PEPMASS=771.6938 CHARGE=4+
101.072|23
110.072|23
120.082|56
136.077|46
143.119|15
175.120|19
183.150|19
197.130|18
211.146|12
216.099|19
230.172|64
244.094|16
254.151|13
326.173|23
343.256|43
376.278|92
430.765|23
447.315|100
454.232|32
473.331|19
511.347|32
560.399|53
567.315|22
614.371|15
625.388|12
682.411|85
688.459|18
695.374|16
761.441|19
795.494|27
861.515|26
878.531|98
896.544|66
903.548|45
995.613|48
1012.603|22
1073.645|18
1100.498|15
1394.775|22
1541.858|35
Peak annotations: 376.278: y1 +K[+229.1629]; 447.315: y2 +A; 560.399: y3 +L; 688.459: y4 +Q; 903.548: y6 +SQ; 343.256: b1 +[+229.1629]-L; 511.347: b3 +PA; 625.388: b4 +N; 682.411: b5 +G; 795.494: b6 +L; 896.544: b7 +T; 995.613: b8 +V; 878.531: b7-H2O; 183.150: internal PL-CO; 197.130: internal VP; 211.146: internal PL; 216.099: internal SQ; 244.094: internal DQ; 326.173: internal PLD; 454.232: internal PLDQ; 567.315: internal PLDQL; 695.374: internal PLDQLQ; 101.072: imm Q; 136.077: imm Y; 230.172: cleaved tag
Likeliest peptide: [+229.1629]-LPANGLTVPLDQLQASYAVSQQLAK[+229.1629], 99%
Chemical formula: C133[13C]8H233N33[15N]2O41 | Bond coverage: 12 of 24 | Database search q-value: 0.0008 | Protein's organism: Cupriavidus necator | Measured neutral mass: 3082.746 Da

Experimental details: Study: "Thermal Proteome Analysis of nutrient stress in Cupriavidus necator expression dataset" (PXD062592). Sampled organism(s): Cupriavidus necator H16. Recorded for this sample: strain: H16; material: cells. Protease used: trypsin. Analysis was carried out on Q Exactive. Peaks come from MaxQuant's processed lists, in which most multiply charged fragments are given as 1+.